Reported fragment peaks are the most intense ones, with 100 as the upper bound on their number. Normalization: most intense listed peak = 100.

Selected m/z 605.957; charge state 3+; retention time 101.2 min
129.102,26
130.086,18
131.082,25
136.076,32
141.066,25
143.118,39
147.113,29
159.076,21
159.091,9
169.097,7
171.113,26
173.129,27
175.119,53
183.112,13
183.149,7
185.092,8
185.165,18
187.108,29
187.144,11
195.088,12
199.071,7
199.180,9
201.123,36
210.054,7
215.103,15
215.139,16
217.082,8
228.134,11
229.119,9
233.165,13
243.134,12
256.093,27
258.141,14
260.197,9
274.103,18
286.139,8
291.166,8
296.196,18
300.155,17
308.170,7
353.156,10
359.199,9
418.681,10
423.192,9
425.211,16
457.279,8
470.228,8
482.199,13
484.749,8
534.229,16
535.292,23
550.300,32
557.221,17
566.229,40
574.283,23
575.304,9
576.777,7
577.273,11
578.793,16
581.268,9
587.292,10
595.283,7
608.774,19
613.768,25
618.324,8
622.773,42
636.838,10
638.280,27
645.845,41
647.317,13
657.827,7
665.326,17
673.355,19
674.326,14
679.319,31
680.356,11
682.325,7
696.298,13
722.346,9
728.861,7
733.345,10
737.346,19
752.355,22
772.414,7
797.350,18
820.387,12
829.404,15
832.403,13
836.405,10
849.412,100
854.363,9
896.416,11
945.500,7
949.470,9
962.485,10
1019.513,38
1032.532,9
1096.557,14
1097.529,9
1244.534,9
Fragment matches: 175.119 is y1, 550.300 is y4, 665.326 is y5, 752.355 is y6, 849.412 is y7, 425.211 is y7^2, 962.485 is y8, 1019.513 is y9, 578.793 is y10^2, 657.827 is y12^2, 722.346 is y13^2, 829.404 is y15^2, 159.076 is b2, 274.103 is b3, 797.350 is b8, 854.363 is b9, 647.317 is y5-18, 820.387 is y15-18^2, 141.066 is b2-18, 256.093 is b3-18, 418.681 is b9-18^2, 131.082 is a2, 308.170 is int. HGI, 353.156 is int. SAHG
Candidate sequences:
  GTDVESAHGIPSDFLDR, probability 0.99
PTMs: none; Chemical formula: C77H118N22O29; Explained intensity: 32%; Bonds covered: 12 of 16; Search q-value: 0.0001; Measured neutral mass: 1814.849 Da; Stretches of unproven order: G1-T2, S6-A7, F14-D16

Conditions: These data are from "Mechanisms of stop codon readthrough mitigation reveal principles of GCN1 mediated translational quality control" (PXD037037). Organisms in this study: Caenorhabditis elegans and Homo sapiens. Enzyme used for proteolysis: trypsin. These are HCD spectra acquired on Q Exactive HF.